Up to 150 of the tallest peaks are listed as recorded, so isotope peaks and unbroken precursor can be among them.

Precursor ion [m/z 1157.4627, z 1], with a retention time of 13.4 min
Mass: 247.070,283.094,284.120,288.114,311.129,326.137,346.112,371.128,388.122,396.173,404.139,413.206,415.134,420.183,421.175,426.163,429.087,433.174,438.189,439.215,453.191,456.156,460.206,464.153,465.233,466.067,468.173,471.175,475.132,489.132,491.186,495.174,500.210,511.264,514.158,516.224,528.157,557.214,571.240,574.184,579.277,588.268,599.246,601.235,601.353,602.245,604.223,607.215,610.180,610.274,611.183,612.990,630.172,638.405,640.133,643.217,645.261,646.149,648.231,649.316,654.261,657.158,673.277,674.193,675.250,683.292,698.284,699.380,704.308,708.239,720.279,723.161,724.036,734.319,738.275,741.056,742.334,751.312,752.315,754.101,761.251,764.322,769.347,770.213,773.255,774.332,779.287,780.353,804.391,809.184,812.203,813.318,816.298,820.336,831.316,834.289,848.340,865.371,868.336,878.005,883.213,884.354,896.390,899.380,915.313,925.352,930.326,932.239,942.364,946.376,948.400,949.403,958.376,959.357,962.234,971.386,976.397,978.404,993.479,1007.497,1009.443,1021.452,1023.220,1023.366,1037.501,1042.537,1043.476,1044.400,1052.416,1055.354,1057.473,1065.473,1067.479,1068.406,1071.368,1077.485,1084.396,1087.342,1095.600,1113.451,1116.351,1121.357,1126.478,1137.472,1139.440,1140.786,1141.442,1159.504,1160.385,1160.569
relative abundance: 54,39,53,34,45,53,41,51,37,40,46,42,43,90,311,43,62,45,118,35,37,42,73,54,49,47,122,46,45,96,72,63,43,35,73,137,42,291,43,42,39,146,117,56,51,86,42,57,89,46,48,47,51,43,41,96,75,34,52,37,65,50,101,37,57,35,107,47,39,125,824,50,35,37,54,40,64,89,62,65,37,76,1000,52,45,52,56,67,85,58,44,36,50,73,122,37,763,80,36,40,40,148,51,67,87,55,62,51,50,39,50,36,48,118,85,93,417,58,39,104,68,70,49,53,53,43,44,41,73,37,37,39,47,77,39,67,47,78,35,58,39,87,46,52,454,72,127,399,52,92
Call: GESDPAYQQY, probability 99%
Mods: none
Formula: C50H68N12O20
Theoretical neutral mass: 1156.4673 Da
Precursor error: -10.2 ppm
Protein match: Protein disulfide-isomerase A4 (PDIA4, P13667)
Protein positions: 314-323
Taxon: Homo sapiens
Order taken from the database: G1-E2, P5-A6
Assignments: 438.189 [y3], 601.235 [y4], 769.347 [y6], 884.354 [y7], 971.386 [y8], 557.214 [b6], 720.279 [b7], 848.340 [b8], 976.397 [b9], 420.183 [y3-H2O], 468.173 [b5-H2O], 831.316 [b8-NH3], 958.376 [b9-H2O], 959.357 [b9-NH3], 820.336 [a8], 948.400 [a9], 1139.440 [prec-H2O], 284.120 [DPA internal], 588.268 [PAYQQ internal], 949.403 [a9 isotope]

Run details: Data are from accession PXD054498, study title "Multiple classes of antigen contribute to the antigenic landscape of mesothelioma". The analysed material came from Homo sapiens. Conditions of this sample: material: pleural effusion cells; clinical group: epithelioid malignant pleural mesothelioma; extract: HLA class I peptides (W6/32 immunoprecipitation). Note that the peptides were measured with no protease digestion. Instrument = Bruker Daltonics timsTOF series.